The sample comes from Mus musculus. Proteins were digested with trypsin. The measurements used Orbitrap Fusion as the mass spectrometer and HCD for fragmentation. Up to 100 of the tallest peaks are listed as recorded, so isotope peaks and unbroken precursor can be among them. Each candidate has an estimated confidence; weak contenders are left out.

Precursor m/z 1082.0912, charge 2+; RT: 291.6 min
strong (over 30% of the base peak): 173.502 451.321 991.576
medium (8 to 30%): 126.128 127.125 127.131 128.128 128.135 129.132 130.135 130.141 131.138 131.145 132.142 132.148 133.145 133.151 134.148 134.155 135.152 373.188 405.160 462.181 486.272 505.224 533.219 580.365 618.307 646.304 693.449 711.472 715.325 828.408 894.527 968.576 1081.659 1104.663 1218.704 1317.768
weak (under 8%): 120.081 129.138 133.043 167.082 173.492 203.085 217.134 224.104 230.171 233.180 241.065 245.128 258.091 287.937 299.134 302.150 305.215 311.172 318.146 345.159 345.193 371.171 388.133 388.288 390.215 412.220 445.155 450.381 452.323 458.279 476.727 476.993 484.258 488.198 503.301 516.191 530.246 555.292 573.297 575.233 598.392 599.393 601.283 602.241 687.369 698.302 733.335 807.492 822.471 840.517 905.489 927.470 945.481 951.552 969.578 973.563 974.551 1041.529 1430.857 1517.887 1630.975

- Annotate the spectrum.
  120.081 imm. F; 126.128 reporter ion; 127.125 reporter ion; 127.131 reporter ion; 128.128 reporter ion; 128.135 reporter ion; 129.132 reporter ion; 129.138 reporter ion; 130.135 reporter ion; 130.141 reporter ion; 131.138 reporter ion; 131.145 reporter ion; 132.142 reporter ion; 132.148 reporter ion; 133.043 imm. C(cam); 133.145 reporter ion; 133.151 reporter ion; 134.148 reporter ion; 134.155 reporter ion; 135.152 reporter ion; 217.134 internal PF-CO; 245.128 internal PF; 258.091 b2; 299.134 internal PSN; 302.150 internal PFG; 305.215 intact tag; 373.188 internal PFGA; 405.160 b3; 412.220 internal NLPS; 451.321 y1; 452.323 y1 iso1; 462.181 b4; 486.272 internal PFGAL; 505.224 a5; 533.219 b5; 580.365 y2; 618.307 a6; 646.304 b6; 693.449 y3; 715.325 b7-H2O; 733.335 b7; 807.492 y4; 828.408 b8-H2O; 894.527 y5; 927.470 b9-H2O; 945.481 b9; 973.563 y6-H2O; 974.551 y6-NH3; 991.576 y6; 1041.529 b10-H2O; 1104.663 y7; 1218.704 y8; 1317.768 y9; 1430.857 y10; 1517.887 y11; 1630.975 y12

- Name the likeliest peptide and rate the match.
  C(+57.02)PFGALSIVNLPSNLEK(+304.21)
Match confidence: confident, 99%

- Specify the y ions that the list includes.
  y1, y2, y3, y4, y5, y6, y7, y8, y9, y10, y11 and y12.

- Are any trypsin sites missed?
  There are none.

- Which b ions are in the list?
  b2, b3, b4, b5, b6, b7 and b9.